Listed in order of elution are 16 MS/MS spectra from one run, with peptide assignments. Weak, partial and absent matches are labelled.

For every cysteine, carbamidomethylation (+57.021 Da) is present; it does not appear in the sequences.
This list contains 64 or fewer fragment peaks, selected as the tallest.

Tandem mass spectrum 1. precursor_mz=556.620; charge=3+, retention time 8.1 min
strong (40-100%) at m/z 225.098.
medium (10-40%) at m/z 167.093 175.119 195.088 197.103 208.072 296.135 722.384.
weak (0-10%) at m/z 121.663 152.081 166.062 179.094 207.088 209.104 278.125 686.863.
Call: SHAAGTGAEVEREVVR, 60%; or something unlisted, 40%
Ions assigned:
175.119	y1
197.103	a2
207.088	b2-H2O
209.104	int(HA)
225.098	b2
278.125	b3-H2O
296.135	b3
686.863	y13 2+
722.384	y14 2+

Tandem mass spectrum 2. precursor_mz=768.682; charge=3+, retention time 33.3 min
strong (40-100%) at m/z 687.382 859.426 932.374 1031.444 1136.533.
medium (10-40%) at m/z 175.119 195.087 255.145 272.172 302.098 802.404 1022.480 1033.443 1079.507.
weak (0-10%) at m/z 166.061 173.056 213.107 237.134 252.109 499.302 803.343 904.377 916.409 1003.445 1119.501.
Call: DGEMVRDEVHGGYGDTSNIPR, 99%
Modifications: none | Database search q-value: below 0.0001
Ions assigned:
173.056	b2
175.119	y1
195.087	int(HG)
237.134	int(VH)
252.109	int(HGG)
255.145	y2-NH3
272.172	y2
302.098	b3
499.302	y4
687.382	y6
802.404	y7
859.426	y8
904.377	a8
932.374	b8
1003.445	a9
1022.480	y9
1031.444	b9
1079.507	y10
1119.501	y11-NH3
1136.533	y11

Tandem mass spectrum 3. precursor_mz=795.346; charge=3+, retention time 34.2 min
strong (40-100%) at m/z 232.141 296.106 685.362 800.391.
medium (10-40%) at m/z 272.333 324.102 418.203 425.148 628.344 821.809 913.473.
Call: CYTGPSGSKDECELDGPIADGR, 90%
Modifications: only the fixed ones | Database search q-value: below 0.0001
Ions assigned:
232.141	y2
296.106	a2
324.102	b2
418.203	y4
425.148	b3
628.344	y6
685.362	y7
800.391	y8
913.473	y9

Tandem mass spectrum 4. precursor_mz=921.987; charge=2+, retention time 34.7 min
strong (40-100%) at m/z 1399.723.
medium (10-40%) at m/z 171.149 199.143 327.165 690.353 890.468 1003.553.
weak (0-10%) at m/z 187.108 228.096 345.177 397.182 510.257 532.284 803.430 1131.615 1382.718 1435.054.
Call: VVSSAPGNQISLGTTGQAR, 90%
Modifications: none | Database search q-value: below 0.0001
Ions assigned:
171.149	a2
187.108	int(VS)
199.143	b2
345.177	int(VSSA)
397.182	int(PGNQ)
532.284	y5
690.353	y7
803.430	y8
890.468	y9
1003.553	y10
1131.615	y11
1382.718	y14-NH3
1399.723	y14

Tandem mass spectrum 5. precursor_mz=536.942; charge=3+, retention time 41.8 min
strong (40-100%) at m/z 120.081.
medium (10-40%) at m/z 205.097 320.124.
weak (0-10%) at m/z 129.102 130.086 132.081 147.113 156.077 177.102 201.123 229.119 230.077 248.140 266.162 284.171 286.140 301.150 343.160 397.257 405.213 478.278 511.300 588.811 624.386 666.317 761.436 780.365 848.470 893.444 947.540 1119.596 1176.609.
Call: FGDLGGDVSHLNLHK, 99%
Modifications: none | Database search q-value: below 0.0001
Ions assigned:
120.081	Imm-F
129.102	y1-H2O
130.086	y1-NH3
147.113	y1
177.102	a2
201.123	int(DL-CO)
205.097	b2
229.119	int(DL)
230.077	int(GGD)
266.162	y2-H2O
284.171	y2
286.140	int(GDL)
320.124	b3
343.160	int(GDLG)
397.257	y3
478.278	int(HLNL)
511.300	y4
588.811	y11 2+
624.386	y5
761.436	y6
848.470	y7
947.540	y8
1119.596	y10
1176.609	y11

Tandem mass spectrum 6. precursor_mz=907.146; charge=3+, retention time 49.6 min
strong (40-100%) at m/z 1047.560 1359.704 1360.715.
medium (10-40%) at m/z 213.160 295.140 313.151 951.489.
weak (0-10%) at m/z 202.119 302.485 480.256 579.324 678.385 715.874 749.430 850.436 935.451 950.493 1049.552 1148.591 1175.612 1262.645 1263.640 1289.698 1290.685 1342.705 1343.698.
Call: VIVNTDAHTPVAAAPSQPSNAVVAYAR, 99%
Modifications: none | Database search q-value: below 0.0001
Ions assigned:
213.160	b2
295.140	int(PSQ-H2O)
313.151	int(PSQ)
480.256	y4
579.324	y5
678.385	y6
715.874	y14 2+
749.430	y7
850.436	b8
950.493	y9
951.489	b9
1047.560	y10
1175.612	y11
1262.645	y12
1263.640	y12 isotope
1289.698	b13
1342.705	b14-H2O
1343.698	b14-NH3
1359.704	y13
1360.715	b14

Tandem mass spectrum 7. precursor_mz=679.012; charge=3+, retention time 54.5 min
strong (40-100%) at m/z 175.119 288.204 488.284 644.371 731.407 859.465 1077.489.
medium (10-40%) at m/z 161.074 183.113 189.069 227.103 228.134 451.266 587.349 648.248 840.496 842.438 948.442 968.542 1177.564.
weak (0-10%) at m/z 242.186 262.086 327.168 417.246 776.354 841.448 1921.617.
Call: GMLKPEYEEVQSGVAEIR, 99%
Modifications: none | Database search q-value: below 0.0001
Ions assigned:
161.074	a2
175.119	y1
189.069	b2
227.103	int(PE)
228.134	int(VQ)
242.186	int(LK)
288.204	y2
417.246	y3
488.284	y4
587.349	y5
644.371	y6
648.248	int(PEYEE)
731.407	y7
841.448	y8-H2O
842.438	y8-NH3
859.465	y8
948.442	b8
1077.489	b9

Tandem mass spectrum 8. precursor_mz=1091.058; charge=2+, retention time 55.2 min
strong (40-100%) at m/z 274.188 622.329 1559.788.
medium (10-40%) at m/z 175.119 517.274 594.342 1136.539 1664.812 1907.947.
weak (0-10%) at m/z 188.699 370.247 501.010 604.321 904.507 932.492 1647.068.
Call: VGAGLSHPNVLTFGQADGADVR, 90%
Modifications: none | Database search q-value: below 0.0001
Ions assigned:
175.119	y1
274.188	y2
517.274	y5
604.321	b7-H2O
622.329	b7
904.507	a10
932.492	b10
1136.539	y11
1559.788	y15
1664.812	b17
1907.947	b20

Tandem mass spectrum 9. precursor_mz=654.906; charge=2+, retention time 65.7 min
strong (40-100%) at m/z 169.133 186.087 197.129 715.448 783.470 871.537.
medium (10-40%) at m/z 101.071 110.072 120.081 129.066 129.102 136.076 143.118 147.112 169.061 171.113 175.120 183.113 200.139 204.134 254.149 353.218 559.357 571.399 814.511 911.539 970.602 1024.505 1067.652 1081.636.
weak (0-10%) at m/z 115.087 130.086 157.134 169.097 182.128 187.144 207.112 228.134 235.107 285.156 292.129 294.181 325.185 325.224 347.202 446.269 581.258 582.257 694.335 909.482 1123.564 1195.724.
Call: IGAPVGVGVLVTAR, 99%
Modifications: none | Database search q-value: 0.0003
Ions assigned:
143.118	a2
171.113	b2
175.120	y1
254.149	int(PVG)
325.185	int(GAPV)
347.202	y3
353.218	int(PVGV)
446.269	y4
559.357	y5
715.448	y7
814.511	y8
871.537	y9
970.602	y10
1067.652	y11
1195.724	y13

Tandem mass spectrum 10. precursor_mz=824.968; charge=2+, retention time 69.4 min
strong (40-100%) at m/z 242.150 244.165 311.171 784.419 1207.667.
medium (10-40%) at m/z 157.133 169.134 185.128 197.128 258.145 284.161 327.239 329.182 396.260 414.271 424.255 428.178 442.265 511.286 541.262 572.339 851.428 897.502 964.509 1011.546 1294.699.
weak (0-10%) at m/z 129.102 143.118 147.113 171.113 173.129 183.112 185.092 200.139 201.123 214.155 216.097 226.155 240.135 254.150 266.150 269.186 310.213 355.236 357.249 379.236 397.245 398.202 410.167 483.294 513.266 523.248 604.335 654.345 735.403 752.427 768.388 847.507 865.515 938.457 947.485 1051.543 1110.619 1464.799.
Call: IAGLSPVNIPDSQIPK, 99%
Modifications: none | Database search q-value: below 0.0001
Ions assigned:
129.102	y1-H2O
143.118	int(GL-CO)
147.113	y1
157.133	a2
169.134	int(PV-CO)
171.113	int(GL)
173.129	int(LS-CO)
183.112	int(LS-H2O)
185.092	int(SP)
185.128	b2
197.128	int(PV)
201.123	int(LS)
214.155	a3
216.097	int(SQ)
226.155	y2-H2O
240.135	int(GLS-H2O)
242.150	b3
244.165	y2
258.145	int(GLS)
266.150	int(SPV-H2O)
284.161	int(SPV)
311.171	int(PVN)
327.239	a4
329.182	int(SQI)
355.236	b4
357.249	y3
397.245	int(LSPV)
398.202	int(SPVN)
414.271	a5
424.255	b5-H2O
428.178	int(PDSQ)
442.265	b5
541.262	int(PDSQI)
572.339	y5
604.335	y11 2+
735.403	b8-NH3
752.427	b8
784.419	y7
847.507	b9-H2O
865.515	b9
897.502	y8
1011.546	y9
1110.619	y10
1207.667	y11
1294.699	y12
1464.799	y14

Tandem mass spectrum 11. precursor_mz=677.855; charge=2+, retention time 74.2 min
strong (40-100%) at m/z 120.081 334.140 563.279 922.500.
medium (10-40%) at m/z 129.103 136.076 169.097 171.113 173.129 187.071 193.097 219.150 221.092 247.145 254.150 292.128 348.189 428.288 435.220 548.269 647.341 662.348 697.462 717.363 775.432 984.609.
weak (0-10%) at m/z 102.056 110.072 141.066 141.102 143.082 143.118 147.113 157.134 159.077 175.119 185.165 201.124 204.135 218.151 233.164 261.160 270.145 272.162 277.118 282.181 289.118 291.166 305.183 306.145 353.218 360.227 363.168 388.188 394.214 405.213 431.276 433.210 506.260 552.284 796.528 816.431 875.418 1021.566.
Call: GEFVFLVGASGSGK, 99%
Modifications: none | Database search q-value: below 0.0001
Ions assigned:
102.056	Imm-E
120.081	Imm-F
129.103	y1-H2O
147.113	y1
159.077	a2
187.071	b2
204.135	y2
219.150	int(FV-CO)
233.164	int(FL-CO)
247.145	int(FV)
261.160	int(FL)
277.118	int(EF)
291.166	y3
306.145	a3
334.140	b3
348.189	y4
360.227	int(VFL)
394.214	int(FVF)
405.213	a4
433.210	b4
435.220	y5
506.260	y6
563.279	y7
662.348	y8
775.432	y9
922.500	y10
1021.566	y11

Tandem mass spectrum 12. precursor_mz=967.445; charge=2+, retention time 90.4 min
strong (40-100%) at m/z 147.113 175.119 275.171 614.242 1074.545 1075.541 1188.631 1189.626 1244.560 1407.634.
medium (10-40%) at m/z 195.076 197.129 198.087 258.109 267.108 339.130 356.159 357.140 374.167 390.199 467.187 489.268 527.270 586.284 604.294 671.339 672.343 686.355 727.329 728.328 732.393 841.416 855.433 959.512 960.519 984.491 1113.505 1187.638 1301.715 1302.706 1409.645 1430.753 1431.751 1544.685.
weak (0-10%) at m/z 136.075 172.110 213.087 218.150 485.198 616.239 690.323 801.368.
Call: FLEHYMEEYAAFVER, 99%
Modifications: none | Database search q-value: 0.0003
Ions assigned:
136.075	Imm-Y
175.119	y1
390.199	b3
527.270	b4
690.323	b5
855.433	y7
984.491	y8
1113.505	y9
1244.560	y10
1407.634	y11
1544.685	y12

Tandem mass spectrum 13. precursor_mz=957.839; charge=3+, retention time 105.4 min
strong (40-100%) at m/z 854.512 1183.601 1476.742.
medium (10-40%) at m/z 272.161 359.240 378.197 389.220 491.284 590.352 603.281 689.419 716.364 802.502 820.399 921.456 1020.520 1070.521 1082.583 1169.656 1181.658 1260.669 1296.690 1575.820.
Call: LNDDRGTLAGGLIVSEDDEVLVVLSSGK, 90%
Modifications: none | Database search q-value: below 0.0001
Ions assigned:
378.197	y4
491.284	y5
590.352	y6
689.419	y7
802.502	y8
921.456	b18 2+
1070.521	b11
1183.601	b12
1260.669	y12
1296.690	b13
1476.742	y14
1575.820	y15
Probably co-isolated: LGTYDAIIAAAADRSPDSIDPAVLDALR, 3+, precursor 957.51. Ions: b3 272.161, y3 359.240, y8 854.512, y11 1169.656

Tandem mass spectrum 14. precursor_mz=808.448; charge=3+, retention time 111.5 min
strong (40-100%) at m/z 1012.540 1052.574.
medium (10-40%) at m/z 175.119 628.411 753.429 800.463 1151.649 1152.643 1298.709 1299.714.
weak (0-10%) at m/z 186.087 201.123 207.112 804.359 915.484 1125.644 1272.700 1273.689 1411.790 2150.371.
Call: ASRPDLLIADVFLPDGDGIALVR, 90%
Modifications: none | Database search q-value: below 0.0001
Ions assigned:
175.119	y1
628.411	y6
753.429	b7
800.463	y8
915.484	y9
1012.540	y10
1052.574	b10
1125.644	y11
1151.649	b11
1152.643	b11 isotope
1272.700	y12
1298.709	b12
1299.714	b12 isotope
1411.790	b13

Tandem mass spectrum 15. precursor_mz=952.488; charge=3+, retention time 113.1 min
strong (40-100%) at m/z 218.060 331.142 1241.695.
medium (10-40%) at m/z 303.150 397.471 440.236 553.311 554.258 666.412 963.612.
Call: CGIVGM[Oxidation]VGSAPVNQDIYDALLLLQHR, 90%
Modifications: oxidation on M6 | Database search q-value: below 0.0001
Ions assigned:
218.060	b2
303.150	a3
331.142	b3
440.236	y3
553.311	y4
554.258	int(PVNQD)
666.412	y5
963.612	y8
1241.695	y10

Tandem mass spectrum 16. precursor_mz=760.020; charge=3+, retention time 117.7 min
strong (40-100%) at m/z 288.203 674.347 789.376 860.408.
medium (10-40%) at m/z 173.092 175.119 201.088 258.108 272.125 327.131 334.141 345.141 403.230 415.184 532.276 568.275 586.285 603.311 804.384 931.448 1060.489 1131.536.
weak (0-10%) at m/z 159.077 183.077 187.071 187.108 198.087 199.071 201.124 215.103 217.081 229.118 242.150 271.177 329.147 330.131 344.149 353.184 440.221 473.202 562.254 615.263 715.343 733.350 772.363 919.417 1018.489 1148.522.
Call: GASEQLFADVEAEAADAAEDLR, 99%
Modifications: none | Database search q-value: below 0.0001
Ions assigned:
159.077	int(AS)
173.092	int(EA-CO)
175.119	y1
183.077	int(EA-H2O)
187.071	int(AD)
187.108	int(DV-CO)
198.087	b3-H2O
199.071	int(SE-H2O)
201.088	int(EA)
201.124	int(VE-CO)
215.103	int(DV)
217.081	int(SE)
229.118	int(VE)
242.150	int(QL)
258.108	int(EQ)
271.177	y2-NH3
272.125	int(AEA)
288.203	y2
327.131	b4-H2O
329.147	int(AADA)
330.131	int(EAE)
334.141	int(FAD)
345.141	b4
403.230	y3
415.184	int(ADVE)
473.202	b5
532.276	y4
568.275	b6-H2O
586.285	b6
603.311	y5
674.347	y6
715.343	b7-H2O
733.350	b7
789.376	y7
804.384	b8
860.408	y8
919.417	b9
931.448	y9
1018.489	b10
1060.489	y10
1131.536	y11

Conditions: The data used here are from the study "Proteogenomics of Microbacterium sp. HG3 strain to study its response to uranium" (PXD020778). This sample is of Microbacterium sp. origin. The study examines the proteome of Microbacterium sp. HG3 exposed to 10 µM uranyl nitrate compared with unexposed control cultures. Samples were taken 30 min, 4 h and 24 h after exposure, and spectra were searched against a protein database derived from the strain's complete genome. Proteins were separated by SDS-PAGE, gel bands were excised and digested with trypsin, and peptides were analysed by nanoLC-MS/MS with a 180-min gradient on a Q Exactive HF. Proteins were proteolysed with trypsin. Which instrument? Q Exactive HF.